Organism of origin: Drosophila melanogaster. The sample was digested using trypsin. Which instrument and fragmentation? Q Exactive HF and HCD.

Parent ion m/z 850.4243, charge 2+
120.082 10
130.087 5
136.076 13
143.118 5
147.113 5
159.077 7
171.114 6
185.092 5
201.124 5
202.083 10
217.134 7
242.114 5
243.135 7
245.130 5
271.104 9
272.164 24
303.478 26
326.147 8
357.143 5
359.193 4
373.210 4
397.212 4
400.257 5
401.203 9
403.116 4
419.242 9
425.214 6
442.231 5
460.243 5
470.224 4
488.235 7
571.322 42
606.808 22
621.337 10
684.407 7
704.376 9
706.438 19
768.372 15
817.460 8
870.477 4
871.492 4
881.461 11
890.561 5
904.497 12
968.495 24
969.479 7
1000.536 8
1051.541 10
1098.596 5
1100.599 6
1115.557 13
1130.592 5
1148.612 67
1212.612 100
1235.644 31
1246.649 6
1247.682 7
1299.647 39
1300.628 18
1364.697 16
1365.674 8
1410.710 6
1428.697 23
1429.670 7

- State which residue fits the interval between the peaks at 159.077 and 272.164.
  A difference of 113.087 is observed; it matches leucine or isoleucine (L/I), residue mass 113.084.

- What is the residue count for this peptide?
  Peptide length = 15 residues.

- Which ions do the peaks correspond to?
  immonium F 120.082 | internal GI-CO 143.118 | b2 159.077 | internal GI 171.114 | internal SP 185.092 | internal SL 201.124 | internal PF-CO 217.134 | internal IE 243.135 | internal PF 245.130 | b3 272.164 | a4 373.210 | b4 401.203 | y3 419.242 | a5 460.243 | b5-H2O 470.224 | b5 488.235 | y10 2+ 606.808 | y5 621.337 | y6-CH4SO 704.376 | y6 768.372 | y7-CH4SO 817.460 | y7 881.461 | y8-CH4SO 904.497 | y8 968.495 | y9 1115.557 | y10-CH4SO 1148.612 | y10 1212.612 | y11-CH4SO 1235.644 | y11 1299.647 | y12-CH4SO 1364.697 | b13 1428.697

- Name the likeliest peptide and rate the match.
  {"TGIESPFSLM[Oxidation]TTFPR": "high, 99%"}